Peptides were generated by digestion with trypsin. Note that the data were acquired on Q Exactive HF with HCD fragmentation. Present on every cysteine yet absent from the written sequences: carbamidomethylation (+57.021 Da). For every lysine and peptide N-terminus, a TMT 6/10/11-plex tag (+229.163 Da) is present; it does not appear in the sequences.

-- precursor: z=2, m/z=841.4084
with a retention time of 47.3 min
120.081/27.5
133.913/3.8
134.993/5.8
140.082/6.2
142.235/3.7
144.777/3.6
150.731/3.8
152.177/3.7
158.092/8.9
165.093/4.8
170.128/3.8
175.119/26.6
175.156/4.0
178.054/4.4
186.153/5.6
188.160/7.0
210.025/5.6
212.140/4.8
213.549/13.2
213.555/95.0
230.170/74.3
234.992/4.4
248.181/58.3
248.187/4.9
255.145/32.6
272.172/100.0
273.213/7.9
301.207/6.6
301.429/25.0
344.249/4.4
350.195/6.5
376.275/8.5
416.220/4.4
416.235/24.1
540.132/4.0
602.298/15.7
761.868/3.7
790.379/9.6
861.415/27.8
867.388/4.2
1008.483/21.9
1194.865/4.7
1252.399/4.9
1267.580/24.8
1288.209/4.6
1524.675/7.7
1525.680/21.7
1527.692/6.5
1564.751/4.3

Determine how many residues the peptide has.
The peptide is 13 residues long.

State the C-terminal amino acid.
Arginine, written R.

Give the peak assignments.
120.081 imm F | 158.092 y1-17 | 175.119 y1 | 230.170 intact tag | 255.145 y2-17 | 272.172 y2 | 273.213 a1 | 301.207 b1 | 416.235 b2 | 602.298 b4 | 790.379 b6 | 861.415 b7 | 1008.483 b8

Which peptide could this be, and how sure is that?
- ADGESTAFLCEPR	99%

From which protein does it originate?
Protein TANC1 (Tanc1, Q0VGY8), residues 822 to 834.

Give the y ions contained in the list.
y1 and y2.

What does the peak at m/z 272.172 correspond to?
m/z 272.172 is y2: the last 2 residues (PR), charge 1+.

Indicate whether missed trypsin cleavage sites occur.
None were missed.